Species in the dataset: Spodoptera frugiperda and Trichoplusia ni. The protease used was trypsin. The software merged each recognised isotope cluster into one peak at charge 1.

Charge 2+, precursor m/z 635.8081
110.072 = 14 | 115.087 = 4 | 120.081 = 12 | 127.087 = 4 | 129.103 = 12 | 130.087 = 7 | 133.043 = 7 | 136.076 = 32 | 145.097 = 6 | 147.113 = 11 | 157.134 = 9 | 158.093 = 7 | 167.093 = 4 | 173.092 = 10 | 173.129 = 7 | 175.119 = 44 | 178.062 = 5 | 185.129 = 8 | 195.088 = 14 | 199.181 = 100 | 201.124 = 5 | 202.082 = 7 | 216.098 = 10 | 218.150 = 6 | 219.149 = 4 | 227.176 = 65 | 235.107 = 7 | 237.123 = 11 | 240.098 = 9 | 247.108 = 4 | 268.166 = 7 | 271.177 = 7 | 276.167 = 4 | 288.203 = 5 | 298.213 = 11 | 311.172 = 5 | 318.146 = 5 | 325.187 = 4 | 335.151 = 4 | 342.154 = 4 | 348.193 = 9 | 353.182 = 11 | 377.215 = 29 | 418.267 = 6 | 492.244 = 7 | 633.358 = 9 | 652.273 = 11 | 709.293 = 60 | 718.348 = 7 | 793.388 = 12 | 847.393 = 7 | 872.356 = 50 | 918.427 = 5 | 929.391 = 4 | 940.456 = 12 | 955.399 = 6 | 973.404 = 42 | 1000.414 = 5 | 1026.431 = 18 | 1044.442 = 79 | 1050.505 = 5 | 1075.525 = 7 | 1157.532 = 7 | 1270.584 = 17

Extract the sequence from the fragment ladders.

Neutral precursor mass: 1269.602 Da, from m/z 635.8081 at charge 2+.

y series (read from the C-terminus; start 19.018, water plus a proton):
y1 175.119: +156.101 = R
y2 276.167: +101.048 = T
y3 377.215: +101.048 = T
y4 492.244: +115.029 = D
y5 652.273: +160.029 = C(+57.02)
y6 709.293: +57.020 = G
y7 872.356: +163.063 = Y
y8 973.404: +101.048 = T
y9 1044.442: +71.038 = A
y10 1157.532: +113.090 = L/I
Beyond the last y ion, up to the whole peptide (MH+): 113.08 = L/I

b ions, from the N-terminus, starting at a proton (1.007):
b2 227.176: +226.169 = maybe L/I + L/I
b3 298.213: +71.037 = A

The sequence assigned to this spectrum is LLATYGC[Carbamidomethyl]DTTR, and its computed mass is 1269.602 Da. Note that the steps do not separate L from I.

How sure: 99%
Interpreted peaks: [(133.043, "immonium C(cam)"), (136.076, "immonium Y"), (145.097, "AT-CO internal"), (157.134, "LA-CO internal"), (158.093, "y1-NH3"), (173.092, "AT internal"), (175.119, "y1"), (185.129, "LA internal"), (199.181, "a2"), (227.176, "b2"), (276.167, "y2"), (298.213, "b3"), (377.215, "y3"), (492.244, "y4"), (652.273, "y5"), (709.293, "y6"), (872.356, "y7"), (955.399, "y8-H2O"), (973.404, "y8"), (1026.431, "y9-H2O"), (1044.442, "y9"), (1157.532, "y10")]